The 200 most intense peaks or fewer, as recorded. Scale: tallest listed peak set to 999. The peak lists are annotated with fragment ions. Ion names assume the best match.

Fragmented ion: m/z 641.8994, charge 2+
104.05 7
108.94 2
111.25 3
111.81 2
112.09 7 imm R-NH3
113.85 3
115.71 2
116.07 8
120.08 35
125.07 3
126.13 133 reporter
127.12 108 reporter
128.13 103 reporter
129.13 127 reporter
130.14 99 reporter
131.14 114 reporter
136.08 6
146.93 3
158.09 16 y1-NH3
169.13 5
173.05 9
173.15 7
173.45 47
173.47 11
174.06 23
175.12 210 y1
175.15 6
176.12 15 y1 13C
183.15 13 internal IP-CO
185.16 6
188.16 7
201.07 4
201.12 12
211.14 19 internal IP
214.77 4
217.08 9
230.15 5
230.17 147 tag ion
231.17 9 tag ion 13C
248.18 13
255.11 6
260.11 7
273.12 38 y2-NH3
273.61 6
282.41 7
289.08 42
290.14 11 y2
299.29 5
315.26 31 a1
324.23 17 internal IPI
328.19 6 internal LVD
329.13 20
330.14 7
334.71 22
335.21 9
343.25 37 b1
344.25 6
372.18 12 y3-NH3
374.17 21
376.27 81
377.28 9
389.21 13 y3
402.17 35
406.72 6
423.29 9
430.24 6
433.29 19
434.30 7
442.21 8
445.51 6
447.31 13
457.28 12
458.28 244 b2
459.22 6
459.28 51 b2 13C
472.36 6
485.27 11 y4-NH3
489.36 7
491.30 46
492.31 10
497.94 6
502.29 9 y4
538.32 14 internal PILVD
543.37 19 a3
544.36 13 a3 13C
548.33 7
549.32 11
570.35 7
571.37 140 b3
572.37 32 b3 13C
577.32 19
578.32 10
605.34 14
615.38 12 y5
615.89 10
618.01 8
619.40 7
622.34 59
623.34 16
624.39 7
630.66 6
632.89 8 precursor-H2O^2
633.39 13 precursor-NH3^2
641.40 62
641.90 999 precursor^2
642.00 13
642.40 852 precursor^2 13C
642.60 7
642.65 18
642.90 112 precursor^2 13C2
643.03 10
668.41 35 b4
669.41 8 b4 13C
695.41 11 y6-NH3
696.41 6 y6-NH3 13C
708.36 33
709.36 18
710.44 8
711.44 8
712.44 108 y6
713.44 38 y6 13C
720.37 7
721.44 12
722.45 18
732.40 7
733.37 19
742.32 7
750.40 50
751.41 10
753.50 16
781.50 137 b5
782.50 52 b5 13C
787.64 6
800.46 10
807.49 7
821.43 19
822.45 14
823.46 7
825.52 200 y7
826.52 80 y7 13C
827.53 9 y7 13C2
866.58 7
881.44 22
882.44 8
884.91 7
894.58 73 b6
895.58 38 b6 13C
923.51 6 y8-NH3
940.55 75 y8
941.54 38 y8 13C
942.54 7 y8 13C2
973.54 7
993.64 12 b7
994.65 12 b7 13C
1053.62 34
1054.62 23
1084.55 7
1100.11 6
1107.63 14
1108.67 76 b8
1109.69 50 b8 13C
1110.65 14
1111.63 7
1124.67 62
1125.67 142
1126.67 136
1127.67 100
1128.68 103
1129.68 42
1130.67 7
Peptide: (+229.16)-LDIPILVDR
Estimated confidence: 0.99
Modifications: a TMT 6/10/11-plex tag on the N-terminus
Formula: C56[13C]4H104N13[15N]O16
Calculated monoisotopic mass: 1281.7859 Da
Observed mass: 1281.784 Da
Order not fixed by the main ion series: none

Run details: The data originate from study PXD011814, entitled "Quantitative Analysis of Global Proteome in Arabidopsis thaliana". Sampled organism(s): Arabidopsis thaliana. The sample: material: seedling. For digestion, trypsin was used. Instrument: Q Exactive (fragmentation by HCD).